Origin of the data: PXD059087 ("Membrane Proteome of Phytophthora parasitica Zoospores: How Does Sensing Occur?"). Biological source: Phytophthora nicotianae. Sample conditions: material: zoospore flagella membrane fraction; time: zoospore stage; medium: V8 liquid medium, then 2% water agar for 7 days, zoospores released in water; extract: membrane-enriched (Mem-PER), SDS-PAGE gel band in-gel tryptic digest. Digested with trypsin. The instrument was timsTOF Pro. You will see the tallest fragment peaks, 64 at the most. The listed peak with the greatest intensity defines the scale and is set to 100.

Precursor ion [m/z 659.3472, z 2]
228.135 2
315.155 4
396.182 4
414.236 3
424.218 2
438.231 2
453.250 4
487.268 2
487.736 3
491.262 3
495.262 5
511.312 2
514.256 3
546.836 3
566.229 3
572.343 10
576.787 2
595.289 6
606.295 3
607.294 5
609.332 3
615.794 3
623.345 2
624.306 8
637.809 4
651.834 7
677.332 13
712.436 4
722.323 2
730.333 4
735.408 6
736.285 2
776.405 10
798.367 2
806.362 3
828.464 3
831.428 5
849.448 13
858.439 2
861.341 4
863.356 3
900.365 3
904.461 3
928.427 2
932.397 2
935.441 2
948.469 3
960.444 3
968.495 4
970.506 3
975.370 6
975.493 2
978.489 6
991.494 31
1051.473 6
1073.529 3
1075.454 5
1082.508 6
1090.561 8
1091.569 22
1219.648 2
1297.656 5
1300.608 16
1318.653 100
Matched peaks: y4 at 491.262; y5 at 606.295; y6 at 677.332; y7 at 776.405; y8 at 904.461; y9 at 991.494; y10 at 1090.561; b2 at 228.135; b4 at 414.236; y9-NH3++ at 487.736; y10-NH3 at 1073.529
Candidate: VQVSQVADIC(+57.02)AK
Probability correct: 99%
Calculated mass: 1316.6758 Da
Precursor error: +3.0 ppm
Bond coverage: 7 of 11
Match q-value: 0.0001